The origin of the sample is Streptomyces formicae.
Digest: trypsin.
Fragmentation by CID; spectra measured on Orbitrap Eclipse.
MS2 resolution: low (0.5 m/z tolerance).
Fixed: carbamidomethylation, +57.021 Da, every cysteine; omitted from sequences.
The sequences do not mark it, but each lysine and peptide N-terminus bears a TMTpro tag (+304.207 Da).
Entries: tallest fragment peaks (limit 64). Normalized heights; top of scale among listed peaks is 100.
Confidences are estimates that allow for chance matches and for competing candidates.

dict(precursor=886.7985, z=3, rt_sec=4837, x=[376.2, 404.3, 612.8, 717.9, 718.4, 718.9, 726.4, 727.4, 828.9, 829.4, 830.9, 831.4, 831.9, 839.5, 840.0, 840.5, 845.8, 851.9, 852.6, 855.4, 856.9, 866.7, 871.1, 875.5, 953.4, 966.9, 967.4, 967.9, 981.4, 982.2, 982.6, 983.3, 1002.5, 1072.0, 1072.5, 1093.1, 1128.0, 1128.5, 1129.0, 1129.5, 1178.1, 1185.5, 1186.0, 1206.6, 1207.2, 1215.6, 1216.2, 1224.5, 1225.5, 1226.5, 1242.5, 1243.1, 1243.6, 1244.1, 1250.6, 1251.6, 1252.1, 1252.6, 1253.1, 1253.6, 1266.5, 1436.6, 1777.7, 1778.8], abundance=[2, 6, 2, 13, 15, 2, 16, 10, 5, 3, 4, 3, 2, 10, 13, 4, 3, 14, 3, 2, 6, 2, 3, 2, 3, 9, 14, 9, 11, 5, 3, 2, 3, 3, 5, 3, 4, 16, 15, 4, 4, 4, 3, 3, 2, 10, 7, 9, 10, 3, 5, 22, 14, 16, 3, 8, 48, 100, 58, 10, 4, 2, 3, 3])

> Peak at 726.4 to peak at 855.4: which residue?
They sit 129.0 apart, and that matches glutamate (E) (residue mass 129.0).

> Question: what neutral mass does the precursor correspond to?
Applying (m/z − 1.00728) × 3 yields 2657.374 Da.

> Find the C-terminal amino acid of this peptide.
R = arginine.

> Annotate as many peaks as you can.
a1 376.2 | b1 404.3 | b8++ 612.8 | y9++ 718.4 | y6 726.4 | b9++ 828.9 | y11++ 840.0 | y7 855.4 | a6 953.4 | b11++ 967.4 | y13-H2O++ 967.9 | b6 981.4 | b6 isotope 982.2 | y8 1002.5 | b13++ 1072.0 | y16++ 1128.0 | b14++ 1129.0 | b8-H2O 1206.6 | b8 1224.5 | b16++ 1243.1

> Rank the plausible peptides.
VACACDQDKFEPLLLDR - 99%

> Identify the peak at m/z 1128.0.
The m/z 1128.0 peak is y16++, meaning the last 16 residues (ACACDQDKFEPLLLDR), charge 2+.